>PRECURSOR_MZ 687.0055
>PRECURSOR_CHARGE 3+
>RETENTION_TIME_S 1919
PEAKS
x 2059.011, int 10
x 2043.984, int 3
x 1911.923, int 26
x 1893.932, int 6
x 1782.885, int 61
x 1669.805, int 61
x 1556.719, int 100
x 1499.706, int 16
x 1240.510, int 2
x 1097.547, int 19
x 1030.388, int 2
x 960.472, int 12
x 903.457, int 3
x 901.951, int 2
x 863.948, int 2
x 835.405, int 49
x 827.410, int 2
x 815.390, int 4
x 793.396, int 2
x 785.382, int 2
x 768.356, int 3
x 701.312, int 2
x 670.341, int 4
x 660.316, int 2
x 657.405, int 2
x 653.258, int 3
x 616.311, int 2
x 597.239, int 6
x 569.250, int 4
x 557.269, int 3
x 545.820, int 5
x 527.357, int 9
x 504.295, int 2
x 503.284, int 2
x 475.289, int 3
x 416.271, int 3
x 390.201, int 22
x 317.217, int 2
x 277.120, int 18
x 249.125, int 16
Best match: FELLGC[Carbamidomethyl]ELHGC[Carbamidomethyl]SEPLGLK
How sure: 99%
Modifications: carbamidomethylation on C6 and carbamidomethylation on C11
Formula: C90H143N23O28S2
Backbone bonds with an ion: 11 of 17
Organism: Mus musculus
Measured neutral mass: 2057.995 Da
Fragment annotation: a2+ = 249.125 | b2+ = 277.120 | y3+ = 317.217 | b3+ = 390.201 | a4+ = 475.289 | b4+ = 503.284 | y5+ = 527.357 | y15+++ = 557.269 | y12++ = 670.341 | y15++ = 835.405 | y8+ = 903.457 | y9+ = 960.472 | y10+ = 1097.547 | y13+ = 1499.706 | y14+ = 1556.719 | y15+ = 1669.805 | y16+ = 1782.885 | y17-H2O+ = 1893.932 | y17+ = 1911.923 | precursor+ = 2059.011

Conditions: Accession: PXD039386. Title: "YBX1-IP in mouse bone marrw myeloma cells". The sample originates from Mus musculus. Recorded for this sample: material: bone marrow myeloma cells; treatment: immunoprecipitation with anti-YBX1 antibody; extract: YBX1 immunoprecipitate, in-gel trypsin digest. Peptides were generated by digestion with trypsin. Data were collected with CID fragmentation on Q Exactive HF.